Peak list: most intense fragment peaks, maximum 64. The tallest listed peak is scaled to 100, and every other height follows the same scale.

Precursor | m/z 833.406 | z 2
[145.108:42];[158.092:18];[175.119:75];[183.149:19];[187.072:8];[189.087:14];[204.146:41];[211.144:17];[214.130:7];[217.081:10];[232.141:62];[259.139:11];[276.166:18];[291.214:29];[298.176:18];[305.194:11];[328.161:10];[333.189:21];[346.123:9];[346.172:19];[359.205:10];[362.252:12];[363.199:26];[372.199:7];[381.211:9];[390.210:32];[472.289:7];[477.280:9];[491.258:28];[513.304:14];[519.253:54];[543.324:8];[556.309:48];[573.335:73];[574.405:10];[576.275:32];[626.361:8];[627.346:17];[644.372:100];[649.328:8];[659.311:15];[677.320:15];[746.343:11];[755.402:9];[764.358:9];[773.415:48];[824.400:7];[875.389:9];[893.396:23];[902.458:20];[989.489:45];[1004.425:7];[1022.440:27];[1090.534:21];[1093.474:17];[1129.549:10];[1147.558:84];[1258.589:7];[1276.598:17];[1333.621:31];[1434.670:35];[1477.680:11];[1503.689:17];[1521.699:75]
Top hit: [iTRAQ4plex]-STGEGTSEEAPLSTR (99%)
Mods: an iTRAQ 4-plex tag on the N-terminus | Monoisotopic mass: 1664.7975 Da | Bond coverage: 13 of 14 | Protein match: Immunity related GTPase cinema (Irgc, D3Z720) | Residues: 426-440 | Protein's organism: Mus musculus | Neutral mass: 1664.797 Da
Identified fragments: y6 644.372, y11 1147.558, y1 175.119, y5 573.335, b1 232.141, b4 519.253, y5-NH3 556.309, y7 773.415, y9 989.489, tag ion 145.108, a1 204.146, y14 1434.670, b5 576.275, b3 390.210, y13 1333.621, a4 491.258, b9 1022.440, y3 363.199, b8 893.396, b2 333.189, y10 1090.534, y8 902.458, y3-NH3 346.172, int. PL-CO 183.149, int. PLS 298.176, y2 276.166, y1-NH3 158.092, int. PL 211.144, y12 1276.598, b10 1093.474, y6-NH3 627.346, b6 677.320, b6-H2O 659.311, int. TS 189.087, y2-NH3 259.139, a2 305.194, b7-H2O 746.343, y11-H2O 1129.549, int. SE 217.081, int. SEE 346.123, b7 764.358, b8-H2O 875.389, y7-H2O 755.402, y6-H2O 626.361, a6 649.328, int. GE 187.072, b9-H2O 1004.425, y12-H2O 1258.589, p-H2O²⁺ 824.400, b3-H2O 372.199

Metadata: The specimen is from Mus musculus. Sample details: material: sperm; itraq mix: Cmtm4 knockout and wild type. The sample was digested using trypsin. Acquisition was done on Q Exactive.